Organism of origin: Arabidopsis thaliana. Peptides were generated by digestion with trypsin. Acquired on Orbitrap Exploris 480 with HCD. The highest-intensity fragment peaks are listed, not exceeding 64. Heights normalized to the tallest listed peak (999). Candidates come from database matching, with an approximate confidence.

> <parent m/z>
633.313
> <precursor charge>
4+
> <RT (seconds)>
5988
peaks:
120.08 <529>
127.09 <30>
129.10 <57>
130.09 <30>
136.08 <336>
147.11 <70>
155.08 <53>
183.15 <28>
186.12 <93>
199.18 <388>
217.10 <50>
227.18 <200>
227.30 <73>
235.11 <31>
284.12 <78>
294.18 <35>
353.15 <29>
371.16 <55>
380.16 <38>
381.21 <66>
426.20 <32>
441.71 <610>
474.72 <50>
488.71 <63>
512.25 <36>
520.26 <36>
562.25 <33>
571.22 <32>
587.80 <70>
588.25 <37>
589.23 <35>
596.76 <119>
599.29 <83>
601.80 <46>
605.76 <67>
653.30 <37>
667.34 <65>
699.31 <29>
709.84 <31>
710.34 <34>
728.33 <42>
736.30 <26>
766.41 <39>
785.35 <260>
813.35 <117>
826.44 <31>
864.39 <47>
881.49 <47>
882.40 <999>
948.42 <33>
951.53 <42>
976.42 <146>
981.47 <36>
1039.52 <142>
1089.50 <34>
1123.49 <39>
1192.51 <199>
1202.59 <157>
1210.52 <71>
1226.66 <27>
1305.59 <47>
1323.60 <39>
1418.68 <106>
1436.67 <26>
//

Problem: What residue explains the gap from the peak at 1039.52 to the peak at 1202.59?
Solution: A residue mass of 163.06, that of tyrosine (Y), matches the observed gap of 163.07.

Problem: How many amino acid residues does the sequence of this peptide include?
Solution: The peptide is 22 residues long.

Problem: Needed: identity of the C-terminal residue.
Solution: Lysine [K].

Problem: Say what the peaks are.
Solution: 147.11 is y1 +K, 294.18 is y2 +F, 381.21 is y3 +S, 512.25 is y4 +M, 599.29 is y5 +S, 728.33 is y6 +E, 785.35 is y7 +G, 882.40 is y8 +P, 441.71 is y8^2+, 981.47 is y9 +V, 227.18 is b2 +IL, 1039.52 is b9, 520.26 is b9^2+, 1202.59 is b10 +Y, 601.80 is b10^2+, 129.10 is y1-H2O, 130.09 is y1-NH3, 864.39 is y8-H2O, 1418.68 is b12-H2O, 709.84 is b12-H2O^2+, 199.18 is a2, 127.09 is int PG-CO, 155.08 is int PG, 217.10 is int FS-H2O, 235.11 is int FS, 284.12 is int PGE, 371.16 is int PGES, 589.23 is int PGESMS, 699.31 is int PVHYSD, 120.08 is F immonium, 136.08 is Y immonium, 710.34 is b12-H2O^2+ M+1

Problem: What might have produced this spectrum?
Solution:
1) ILPVHYSDNYFSLVPGESMSFK	99%